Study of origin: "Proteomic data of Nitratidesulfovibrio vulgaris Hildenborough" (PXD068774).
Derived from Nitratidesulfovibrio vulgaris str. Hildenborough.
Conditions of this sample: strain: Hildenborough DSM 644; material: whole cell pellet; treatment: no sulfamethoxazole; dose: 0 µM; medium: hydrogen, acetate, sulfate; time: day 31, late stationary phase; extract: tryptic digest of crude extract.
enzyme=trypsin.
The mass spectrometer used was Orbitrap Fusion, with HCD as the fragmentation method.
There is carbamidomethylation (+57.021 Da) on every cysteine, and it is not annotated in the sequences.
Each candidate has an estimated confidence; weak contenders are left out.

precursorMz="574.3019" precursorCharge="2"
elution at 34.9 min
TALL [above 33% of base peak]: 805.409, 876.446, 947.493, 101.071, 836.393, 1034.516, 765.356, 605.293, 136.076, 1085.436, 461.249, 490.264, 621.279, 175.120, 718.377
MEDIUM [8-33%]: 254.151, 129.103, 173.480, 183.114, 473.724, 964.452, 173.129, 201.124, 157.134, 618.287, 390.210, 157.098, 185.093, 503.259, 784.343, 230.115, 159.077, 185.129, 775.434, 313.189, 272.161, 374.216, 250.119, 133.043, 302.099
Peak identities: internal SA at 159.077; a2 at 173.129; y1 at 175.120; b2-H2O at 183.114; b2 at 201.124; internal SAA at 230.115; b3-H2O at 254.151; b3 at 272.161; y4 at 490.264; y5 at 605.293; y6 at 718.377; y7 at 805.409; y8 at 876.446; y10 at 1034.516
ID: LSAASLDVSER - almost certain, 99%
Mods: none | Chemical formula: C47H82N14O19 | Monoisotopic mass: 1146.5881 Da | Matched intensity: 41%
Further peaks fit a co-eluting peptide: ALQAFDEAQR (2+, m/z 574.79): b2 at 185.129; b3 at 313.189; y3 at 374.216; y4 at 503.259; y5 at 618.287; y6 at 765.356; y7 at 836.393; y8 at 964.452